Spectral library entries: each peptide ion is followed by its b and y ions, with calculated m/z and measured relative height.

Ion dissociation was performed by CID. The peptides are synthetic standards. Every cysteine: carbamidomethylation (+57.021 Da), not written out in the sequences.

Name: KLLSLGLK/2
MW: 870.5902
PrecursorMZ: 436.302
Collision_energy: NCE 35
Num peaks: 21
147.1128 4 y1
215.6548 1 y4(2+)
221.6548 1 b4(2+)
242.1863 6 b2
259.1708 1 y5(2+)
260.1969 1 y2
278.1969 1 b5(2+)
306.7076 1 b6(2+)
315.7129 1 y6(2+)
317.2183 4 y3
355.2704 3 b3
363.2496 1 b7(2+)
372.2549 1 y7(2+)
430.3024 3 y4
442.3024 1 b4
517.3344 18 y5
555.3865 2 b5
612.4079 4 b6
630.4185 87 y6
725.4920 13 b7
743.5026 100 y7

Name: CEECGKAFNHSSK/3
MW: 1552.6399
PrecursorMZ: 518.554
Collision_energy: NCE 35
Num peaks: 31
147.1128 1 y1
161.0921 2 y3(2+)
229.6215 2 y4(2+)
234.1448 5 y2
286.6430 2 y5(2+)
290.0805 24 b2
321.1768 9 y3
360.1772 5 y6(2+)
382.6387 4 b6(2+)
395.6957 24 y7(2+)
418.1573 5 b7(2+)
419.1231 14 b3
458.2358 11 y4
459.7432 9 y8(2+)
488.2540 31 y9(2+)
548.7130 2 b9(2+)
568.2693 53 y10(2+)
572.2787 17 y5
579.1537 4 b4
617.2424 9 b10(2+)
632.7906 100 y11(2+)
636.1752 6 b5
697.3119 30 y12(2+)
719.3471 14 y6
764.2702 6 b6
790.3842 15 y7
835.3073 3 b7
918.4792 1 y8
975.5007 1 y9
982.3757 1 b8
1096.4187 1 b9

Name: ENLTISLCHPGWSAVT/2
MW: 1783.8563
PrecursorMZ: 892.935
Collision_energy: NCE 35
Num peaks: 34
290.1711 1 y3
357.1768 4 b3
377.2031 3 y4
427.7114 1 y8(2+)
458.2245 4 b4
563.2824 1 y5
564.2687 1 y10(2+)
571.3086 15 b5
583.2872 1 b10(2+)
607.7848 2 y11(2+)
620.3038 1 y6
658.3406 5 b6
664.3268 2 y12(2+)
704.8375 3 b12(2+)
714.8506 3 y13(2+)
717.3566 22 y7
748.3536 4 b13(2+)
771.3927 17 y14(2+)
771.4247 17 b7
783.8721 34 b14(2+)
854.4155 26 y8
931.4553 3 b8
1014.4462 36 y9
1068.5143 15 b9
1127.5303 23 y10
1165.5670 1 b10
1214.5623 100 y11
1222.5885 2 b11
1327.6464 14 y12
1408.6678 15 b12
1428.6940 9 y13
1495.6998 3 b13
1541.7781 2 y14
1566.7369 5 b14

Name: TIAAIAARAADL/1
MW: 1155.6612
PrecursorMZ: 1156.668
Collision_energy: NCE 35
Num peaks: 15
357.2133 1 b4
470.2973 1 b5
541.3344 1 b6
545.3042 1 y5
612.3715 1 b7
616.3413 1 y6
687.3784 1 y7
768.4727 4 b8
800.4625 1 y8
839.5098 1 b9
871.4996 1 y9
910.5469 3 b10
942.5367 1 y10
1025.5739 100 b11
1055.6207 1 y11

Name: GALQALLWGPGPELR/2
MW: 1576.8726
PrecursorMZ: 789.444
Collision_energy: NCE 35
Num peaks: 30
242.1499 1 b3
288.2030 2 y2
370.2085 1 b4
417.2456 1 y3
441.2456 2 b5
456.2403 1 y8(2+)
512.7823 1 y9(2+)
514.2984 8 y4
554.3297 7 b6
569.3244 1 y10(2+)
571.3198 2 y5
604.8430 1 y11(2+)
667.4138 21 b7
668.3726 65 y6
725.3940 100 y7
725.4142 100 y13(2+)
760.9328 1 y14(2+)
853.4930 51 b8
910.5145 36 b9
911.4734 67 y8
1007.5673 1 b10
1024.5575 19 y9
1064.5887 5 b11
1137.6415 7 y10
1161.6415 1 b12
1208.6786 4 y11
1290.6841 2 b13
1336.7372 1 y12
1403.7682 2 b14
1449.8213 1 y13

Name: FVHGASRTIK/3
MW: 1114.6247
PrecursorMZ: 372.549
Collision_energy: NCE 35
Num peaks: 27
147.1128 2 y1
181.1259 1 y3(2+)
221.1159 1 b4(2+)
247.1441 10 b2
256.6344 1 b5(2+)
259.1765 1 y4(2+)
260.1969 1 y2
300.1505 1 b6(2+)
302.6925 1 y5(2+)
338.2110 1 y6(2+)
361.2445 24 y3
366.7218 36 y7(2+)
378.2010 1 b7(2+)
384.2030 5 b3
428.7249 3 b8(2+)
435.2512 100 y8(2+)
441.2245 1 b4
484.7854 16 y9(2+)
485.2669 16 b9(2+)
512.2616 1 b5
517.3456 1 y4
599.2936 1 b6
604.3777 2 y5
675.4148 1 y6
732.4363 2 y7
856.4424 1 b8
869.4952 1 y8

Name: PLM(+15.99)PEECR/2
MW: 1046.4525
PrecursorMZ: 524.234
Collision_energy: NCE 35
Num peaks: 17
175.1190 1 y1
211.1441 12 b2
297.1210 1 y4(2+)
335.1496 11 y2
345.6474 1 y5(2+)
358.1795 47 b3
419.1651 17 y6(2+)
455.2323 1 b4
464.1922 3 y3
475.7072 3 y7(2+)
584.2748 1 b5
593.2348 1 y4
690.2875 100 y5
713.3174 7 b6
837.3229 30 y6
873.3481 2 b7
950.4070 2 y7

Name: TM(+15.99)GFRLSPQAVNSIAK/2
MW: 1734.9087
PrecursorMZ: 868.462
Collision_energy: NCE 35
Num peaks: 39
306.1118 2 b3
331.2340 13 y3
418.2660 26 y4
453.7287 6 b8(2+)
464.2665 1 y9(2+)
507.7826 1 y10(2+)
517.7581 12 b9(2+)
532.3090 60 y5
553.2766 55 b10(2+)
564.3246 6 y11(2+)
602.8108 56 b11(2+)
609.2814 21 b5
631.3774 30 y6
642.3751 7 y12(2+)
659.8323 24 b12(2+)
702.4145 44 y7
703.3483 100 b13(2+)
715.9094 8 y13(2+)
722.3654 32 b6
744.4201 31 y14(2+)
759.8903 18 b14(2+)
795.4089 42 b15(2+)
809.3975 75 b7
817.9378 8 y15(2+)
830.4730 12 y8
906.4502 3 b8
927.5258 71 y9
1014.5579 35 y10
1034.5088 35 b9
1105.5459 42 b10
1127.6418 22 y11
1204.6143 91 b11
1283.7430 3 y12
1318.6572 29 b12
1405.6892 18 b13
1430.8114 1 y13
1487.8329 3 y14
1518.7733 55 b14
1589.8104 17 b15

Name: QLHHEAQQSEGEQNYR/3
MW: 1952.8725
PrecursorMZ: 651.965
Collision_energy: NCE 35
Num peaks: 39
242.1499 1 b2
338.1823 8 y2
355.1668 1 y5(2+)
358.6774 3 b6(2+)
379.2088 1 b3
383.6776 2 y6(2+)
422.7067 12 b7(2+)
448.1989 4 y7(2+)
452.2252 15 y3
486.7359 24 b8(2+)
491.7149 5 y8(2+)
516.2678 2 b4
555.7441 11 y9(2+)
580.2838 28 y4
594.7733 23 b10(2+)
619.7734 8 y10(2+)
623.2840 8 b11(2+)
655.2920 1 y11(2+)
687.8053 13 b12(2+)
709.3264 14 y5
716.3475 5 b6
719.8133 4 y12(2+)
751.8346 8 b13(2+)
766.3478 100 y6
788.3428 11 y13(2+)
808.8560 6 b14(2+)
844.4060 8 b7
890.3877 7 b15(2+)
895.3904 29 y7
913.4142 1 y15(2+)
972.4646 3 b8
982.4225 35 y8
1059.4966 1 b9
1110.4811 8 y9
1188.5392 1 b10
1238.5397 1 y10
1245.5607 1 b11
1309.5768 1 y11
1438.6194 1 y12

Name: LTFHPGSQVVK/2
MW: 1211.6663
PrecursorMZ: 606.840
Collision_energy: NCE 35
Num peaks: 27
215.1390 1 b2
246.1812 3 y2
309.1845 1 y6(2+)
327.1739 1 b6(2+)
345.2496 1 y3
357.7109 1 y7(2+)
362.2074 1 b3
426.2403 11 y8(2+)
434.7192 1 b8(2+)
473.3082 1 y4
484.2534 2 b9(2+)
499.2664 42 b4
499.7745 42 y9(2+)
533.7877 2 b10(2+)
550.2984 10 y10(2+)
560.3402 3 y5
596.3191 2 b5
617.3617 4 y6
653.3406 1 b6
714.4145 100 y7
740.3726 1 b7
851.4734 12 y8
868.4312 3 b8
967.4996 9 b9
998.5418 5 y9
1066.5680 12 b10
1099.5895 1 y10

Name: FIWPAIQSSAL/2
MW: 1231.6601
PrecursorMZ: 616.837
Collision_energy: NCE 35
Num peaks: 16
203.1390 2 y2
261.1598 4 b2
290.1711 1 y3
377.2031 6 y4
447.2391 26 b3
505.2617 92 y5
544.2918 2 b4
689.3828 1 y7
728.4130 100 b6
786.4356 56 y8
856.4716 13 b7
943.5036 3 b8
972.5149 7 y9
1030.5356 3 b9
1085.5990 1 y10
1101.5728 9 b10

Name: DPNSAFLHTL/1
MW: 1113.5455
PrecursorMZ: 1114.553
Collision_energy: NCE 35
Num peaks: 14
327.1299 1 b3
370.2085 3 y3
414.1619 1 b4
483.2926 2 y4
485.1991 1 b5
630.3610 6 y5
632.2675 5 b6
701.3981 1 y6
745.3515 16 b7
788.4301 6 y7
882.4105 29 b8
902.4730 9 y8
983.4581 33 b9
999.5258 100 y9

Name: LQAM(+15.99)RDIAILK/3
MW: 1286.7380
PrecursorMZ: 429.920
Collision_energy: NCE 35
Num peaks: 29
147.1128 1 y1
187.1441 1 y3(2+)
222.6627 1 y4(2+)
242.1499 10 b2
260.1969 1 y2
279.2047 1 y5(2+)
308.6654 1 b5(2+)
313.1870 1 b3
366.1789 1 b6(2+)
373.2809 1 y3
414.7687 1 y7(2+)
422.7209 1 b7(2+)
444.3181 3 y4
458.2395 2 b8(2+)
460.2224 1 b4
488.2864 4 y8(2+)
514.7815 3 b9(2+)
523.8050 100 y9(2+)
557.4021 2 y5
571.3235 2 b10(2+)
587.8343 26 y10(2+)
616.3235 1 b5
672.4291 1 y6
731.3505 1 b6
828.5302 1 y7
844.4346 1 b7
915.4717 1 b8
1028.5558 1 b9
1046.6027 1 y9

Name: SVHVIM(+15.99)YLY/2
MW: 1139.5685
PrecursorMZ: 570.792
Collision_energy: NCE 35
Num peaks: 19
182.0812 10 y1
187.1077 1 b2
295.1652 8 y2
324.1666 1 b3
342.1809 1 b6(2+)
423.7126 16 b7(2+)
458.2286 4 y3
477.7413 1 y7(2+)
480.2546 100 b8(2+)
527.2755 1 y8(2+)
536.3191 2 b5
605.2640 2 y4
683.3545 5 b6
718.3480 1 y5
817.4164 1 y6
846.4178 16 b7
954.4753 1 y7
959.5019 40 b8
1053.5438 1 y8